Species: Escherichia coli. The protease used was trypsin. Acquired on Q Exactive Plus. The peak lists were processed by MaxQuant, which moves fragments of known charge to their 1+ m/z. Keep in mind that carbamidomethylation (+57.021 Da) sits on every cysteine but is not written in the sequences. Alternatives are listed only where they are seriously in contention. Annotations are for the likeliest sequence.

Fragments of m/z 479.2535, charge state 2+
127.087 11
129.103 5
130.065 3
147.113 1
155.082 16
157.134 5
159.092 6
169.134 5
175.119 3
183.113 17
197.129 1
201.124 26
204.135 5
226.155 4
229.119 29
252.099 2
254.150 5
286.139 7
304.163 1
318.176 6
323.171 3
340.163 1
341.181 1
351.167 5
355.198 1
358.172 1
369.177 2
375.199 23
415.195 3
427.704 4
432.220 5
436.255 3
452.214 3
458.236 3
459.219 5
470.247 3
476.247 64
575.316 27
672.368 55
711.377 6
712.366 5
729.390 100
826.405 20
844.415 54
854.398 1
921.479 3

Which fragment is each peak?
729.390 -> y8+, 476.247 -> y5+, 672.368 -> y7+, 844.415 -> y9+, 229.119 -> b2+, 575.316 -> y6+, 201.124 -> a2+, 375.199 -> y4+, 826.405 -> y9-H2O+, 155.082 -> GP internal, 127.087 -> GP-CO internal, 286.139 -> b3+, 318.176 -> y3+, 711.377 -> y8-H2O+, 204.135 -> y2+, 712.366 -> y8-NH3+, 459.219 -> y5-NH3+, 169.134 -> PV-CO internal, 254.150 -> GPV internal, 129.103 -> y1-H2O+, 458.236 -> y5-H2O+, 470.247 -> precursor-H2O++, 369.177 -> DGPV internal, 355.198 -> GPVT internal, 147.113 -> y1+, 197.129 -> PV internal, 358.172 -> y4-NH3+

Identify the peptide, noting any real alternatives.
LDGPVTGNGK [firm]

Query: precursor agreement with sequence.
Taking 479.2536 as the calculated m/z, the error equals -0.3 ppm.

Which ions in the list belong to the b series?
b2 and b3.